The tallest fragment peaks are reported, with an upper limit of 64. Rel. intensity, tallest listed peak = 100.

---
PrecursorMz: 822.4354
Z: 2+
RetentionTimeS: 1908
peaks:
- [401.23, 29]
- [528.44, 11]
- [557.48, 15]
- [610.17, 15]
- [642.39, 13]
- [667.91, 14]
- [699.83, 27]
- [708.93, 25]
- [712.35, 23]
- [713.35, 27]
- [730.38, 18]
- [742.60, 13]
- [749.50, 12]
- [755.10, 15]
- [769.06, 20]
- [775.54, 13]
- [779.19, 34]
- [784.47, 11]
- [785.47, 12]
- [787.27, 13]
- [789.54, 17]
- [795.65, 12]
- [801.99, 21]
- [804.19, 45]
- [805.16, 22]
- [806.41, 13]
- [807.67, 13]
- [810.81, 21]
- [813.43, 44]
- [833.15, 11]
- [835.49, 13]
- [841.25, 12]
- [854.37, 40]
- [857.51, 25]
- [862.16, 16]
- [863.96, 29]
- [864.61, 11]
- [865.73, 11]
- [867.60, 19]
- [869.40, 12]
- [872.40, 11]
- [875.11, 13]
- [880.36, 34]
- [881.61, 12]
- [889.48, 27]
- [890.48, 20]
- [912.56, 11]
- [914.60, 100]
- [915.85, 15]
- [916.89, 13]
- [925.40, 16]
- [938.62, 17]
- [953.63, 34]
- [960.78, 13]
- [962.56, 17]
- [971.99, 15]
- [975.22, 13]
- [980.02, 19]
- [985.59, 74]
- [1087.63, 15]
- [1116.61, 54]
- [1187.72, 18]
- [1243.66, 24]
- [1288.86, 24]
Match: NLQTAMAGDNAGVLLR
Conf.: near certain, 99%
Competing matches: none
Modified residues: none
Molecular formula: C68H118N22O23S
Calculated mass: 1642.8461 Da
Intensity explained: 38%
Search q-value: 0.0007
Species: Mesomycoplasma hyopneumoniae
Order taken from the database: N1-L2, Q3-T4, N10-A11, G12-V13, L14-R16
Fragment annotation: 401.23 y3 | 528.44 b5 | 557.48 y5 | 642.39 b6-NH3 | 708.93 y14++ | 712.35 b7-H2O | 713.35 b7-NH3 | 730.38 b7 | 742.60 y7 | 813.43 precursor-H2O++ | 857.51 y8 | 914.60 y9 | 985.59 y10 | 1087.63 b11 | 1116.61 y11 | 1187.72 y12 | 1243.66 b13

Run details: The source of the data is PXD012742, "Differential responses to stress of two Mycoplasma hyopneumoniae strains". Species listed for the study: Mesomycoplasma hyopneumoniae J and Mesomycoplasma hyopneumoniae 7448. Experimental condition: strain: 7448; treatment: control (no stress). Digestion enzyme: trypsin. Mass spectrometer: LTQ Orbitrap Elite. Fragmentation method: CID. The fragment scans are low resolution (about ±0.5 m/z).